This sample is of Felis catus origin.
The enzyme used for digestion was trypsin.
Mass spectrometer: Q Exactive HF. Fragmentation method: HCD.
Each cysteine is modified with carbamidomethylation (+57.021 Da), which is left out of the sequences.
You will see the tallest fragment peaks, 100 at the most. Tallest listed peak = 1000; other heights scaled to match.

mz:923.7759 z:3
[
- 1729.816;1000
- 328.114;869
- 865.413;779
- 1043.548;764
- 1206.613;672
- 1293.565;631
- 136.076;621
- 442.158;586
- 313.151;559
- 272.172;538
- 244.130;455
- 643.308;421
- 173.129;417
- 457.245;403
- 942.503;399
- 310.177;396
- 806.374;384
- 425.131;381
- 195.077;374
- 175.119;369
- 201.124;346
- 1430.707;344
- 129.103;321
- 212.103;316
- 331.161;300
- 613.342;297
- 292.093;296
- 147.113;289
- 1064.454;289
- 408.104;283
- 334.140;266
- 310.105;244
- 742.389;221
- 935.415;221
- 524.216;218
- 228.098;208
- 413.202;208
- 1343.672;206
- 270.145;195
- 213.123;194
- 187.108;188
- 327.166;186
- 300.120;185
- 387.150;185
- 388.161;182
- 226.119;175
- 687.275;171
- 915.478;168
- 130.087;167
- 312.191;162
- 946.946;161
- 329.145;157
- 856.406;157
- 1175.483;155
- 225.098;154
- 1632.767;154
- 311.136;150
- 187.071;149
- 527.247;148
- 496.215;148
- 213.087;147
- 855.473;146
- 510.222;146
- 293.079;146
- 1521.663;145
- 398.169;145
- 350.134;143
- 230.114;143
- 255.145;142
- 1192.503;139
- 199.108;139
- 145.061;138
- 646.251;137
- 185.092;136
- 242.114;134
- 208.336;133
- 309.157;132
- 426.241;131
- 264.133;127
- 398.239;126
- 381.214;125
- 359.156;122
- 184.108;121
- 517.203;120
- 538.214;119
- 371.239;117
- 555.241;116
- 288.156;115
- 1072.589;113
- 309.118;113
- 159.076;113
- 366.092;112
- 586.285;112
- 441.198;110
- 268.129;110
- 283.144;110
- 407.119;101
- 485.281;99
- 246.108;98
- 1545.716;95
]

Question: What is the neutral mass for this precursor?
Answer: Take the m/z, subtract 1.00728, multiply what remains by 3, and you get 2768.306 Da.

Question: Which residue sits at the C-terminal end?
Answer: R, arginine.

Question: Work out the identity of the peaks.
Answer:
y1 175.119
y2 272.172
y3 371.239
y4 485.281
y5 613.342
y6 742.389
y7 855.473
y8 942.503
y9 1043.548
y10 1206.613
y11 1343.672
y12 1430.707
y14 1632.767
y15 1729.816
y15^2 865.413
y16^2 946.946
b2 145.061
b3 244.130
b4 331.161
y2-NH3 255.145
y15-H2O^2 856.406
b3-H2O 226.119
b4-H2O 313.151
internal-SSA-H2O 228.098
internal-SSA 246.108
internal-SLS-H2O 270.145
internal-SLS 288.156
internal-PSD 300.120
internal-PSDS 387.150
internal-SHY 388.161
internal-PSDSHY 687.275
imm Y 136.076

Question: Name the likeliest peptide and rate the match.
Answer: SGVSLSSASTYPSDSHYTSLEQNVPR - 99%
Probable second peptide in the scan: NPDDITQEEYGEFYK (2+, m/z 924.39): y1 147.113, b2 212.103, y2 310.177, b4 442.158, y3 457.245, b5 555.241, y4 586.285, y5 643.308, y6 806.374, y7 935.415, y8 1064.454, y10 1293.565